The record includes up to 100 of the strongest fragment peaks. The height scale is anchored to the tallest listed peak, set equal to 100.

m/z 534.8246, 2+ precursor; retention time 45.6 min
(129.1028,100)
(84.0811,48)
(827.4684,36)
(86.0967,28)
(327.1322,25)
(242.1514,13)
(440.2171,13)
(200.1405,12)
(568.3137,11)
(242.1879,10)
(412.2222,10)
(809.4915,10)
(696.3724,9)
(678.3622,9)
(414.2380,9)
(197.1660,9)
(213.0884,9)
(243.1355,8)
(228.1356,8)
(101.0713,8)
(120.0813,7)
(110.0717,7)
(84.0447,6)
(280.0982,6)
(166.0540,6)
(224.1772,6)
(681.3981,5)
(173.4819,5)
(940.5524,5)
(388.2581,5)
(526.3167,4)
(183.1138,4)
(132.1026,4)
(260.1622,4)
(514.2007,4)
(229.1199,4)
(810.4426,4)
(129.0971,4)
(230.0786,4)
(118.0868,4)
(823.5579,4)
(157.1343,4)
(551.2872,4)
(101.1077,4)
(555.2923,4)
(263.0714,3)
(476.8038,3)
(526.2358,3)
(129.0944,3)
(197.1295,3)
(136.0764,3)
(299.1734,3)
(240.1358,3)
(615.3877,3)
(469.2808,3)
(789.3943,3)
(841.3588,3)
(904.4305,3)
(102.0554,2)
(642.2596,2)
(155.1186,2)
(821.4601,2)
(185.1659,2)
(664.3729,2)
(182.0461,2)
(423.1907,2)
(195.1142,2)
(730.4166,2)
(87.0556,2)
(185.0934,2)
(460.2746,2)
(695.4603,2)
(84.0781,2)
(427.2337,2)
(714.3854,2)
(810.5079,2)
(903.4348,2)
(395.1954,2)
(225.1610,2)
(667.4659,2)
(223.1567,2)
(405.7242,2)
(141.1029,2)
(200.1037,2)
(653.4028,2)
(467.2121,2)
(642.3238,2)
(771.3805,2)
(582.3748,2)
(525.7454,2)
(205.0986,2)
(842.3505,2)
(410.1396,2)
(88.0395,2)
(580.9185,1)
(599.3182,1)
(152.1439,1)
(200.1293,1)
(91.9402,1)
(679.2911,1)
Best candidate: KLPDNLKQL - very strong, 99%
Bonds covered: 8 of 8 | Organism: Homo sapiens
Assigned peaks:
84.0811: immonium K-NH3
827.4684: y7+
86.0967: immonium L/I
327.1322: int(PDN)
242.1514: y2-H2O+
440.2171: int(LPDN)
568.3137: b5+
242.1879: b2+
809.4915: b7+
696.3724: int(PDNLKQ)
414.2380: y7++
243.1355: y2-NH3+
101.0713: immonium Q
84.0447: immonium Q-NH3
224.1772: b2-H2O+
681.3981: b6+
940.5524: y8+
388.2581: y3+
526.3167: precursor-NH3++
132.1026: y1+
260.1622: y2+
810.4426: y7-NH3+
551.2872: b5-NH3+
101.1077: a1+
615.3877: y5+
469.2808: b8++
664.3729: b6-NH3+
730.4166: y6+
87.0556: immonium N
460.2746: b8-H2O++
225.1610: b2-NH3+
405.7242: y7-NH3++
653.4028: a6+
88.0395: immonium D

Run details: The specimen is from Homo sapiens. The sample: run type: fraction series; strain: SK-N-MC expressing HLA-A*02:01; material: cells; health: Ewing sarcoma; treatment: interferon gamma; dose: 100 IU/mL; time: 24 h; extract: HLA class I peptides (bb7.2 immunoprecipitation); fraction: 8. Prep note: protease digestion skipped. Peptides were fragmented with HCD and the spectra were recorded on Orbitrap Fusion.